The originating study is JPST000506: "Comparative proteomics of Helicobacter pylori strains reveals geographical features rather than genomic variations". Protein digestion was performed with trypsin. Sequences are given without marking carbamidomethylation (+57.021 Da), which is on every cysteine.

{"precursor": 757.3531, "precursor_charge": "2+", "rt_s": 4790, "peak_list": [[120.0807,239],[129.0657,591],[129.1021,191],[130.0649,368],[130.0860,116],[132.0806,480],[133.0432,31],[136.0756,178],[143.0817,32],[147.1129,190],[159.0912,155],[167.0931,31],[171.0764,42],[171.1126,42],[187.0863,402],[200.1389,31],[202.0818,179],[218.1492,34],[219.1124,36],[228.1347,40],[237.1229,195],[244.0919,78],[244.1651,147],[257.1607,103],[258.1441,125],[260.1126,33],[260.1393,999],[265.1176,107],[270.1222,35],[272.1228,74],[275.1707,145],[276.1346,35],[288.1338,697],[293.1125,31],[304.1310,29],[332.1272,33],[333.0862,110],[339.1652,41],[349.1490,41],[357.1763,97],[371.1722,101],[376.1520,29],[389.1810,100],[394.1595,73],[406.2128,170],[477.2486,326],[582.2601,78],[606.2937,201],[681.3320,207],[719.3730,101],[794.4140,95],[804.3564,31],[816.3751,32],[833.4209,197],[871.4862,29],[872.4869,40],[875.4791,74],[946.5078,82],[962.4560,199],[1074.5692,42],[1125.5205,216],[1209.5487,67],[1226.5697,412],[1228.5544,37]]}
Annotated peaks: y1 +K at 147.1129, y2 +Q at 275.1707, y3 +M at 406.2128, y4 +A at 477.2486, y5 +E at 606.2937, y6 +I at 719.3730, y7 +N at 833.4209, y8 +E at 962.4560, y9 +Y at 1125.5205, y10 +T at 1226.5697, b2 +TW at 288.1338, b3 +T at 389.1810, y1-H2O at 129.1021, y1-NH3 at 130.0860, y2-H2O at 257.1607, y2-NH3 at 258.1441, y10-NH3 at 1209.5487, b2-H2O at 270.1222, b3-H2O at 371.1722, a2 at 260.1393, int. NI-CO at 200.1389, int. NI at 228.1347, int. TY-CO at 237.1229, int. EN at 244.0919, int. TY at 265.1176, int. YE at 293.1125, int. EAM at 332.1272, int. ENI-H2O at 339.1652, int. ENI at 357.1763, int. TYE-H2O at 376.1520, int. TYE at 394.1595, imm. Y at 136.0756, imm. W at 159.0912
Top candidate: TWTYENIEAMQK (confidence 99%)
Modifications: none | Error: -0.2 ppm | Intensity explained: 61% | Cleavages seen: 10 of 11 | Source protein: Leucine--tRNA ligase (leuS, Q9ZJ63) | Taxon: Helicobacter pylori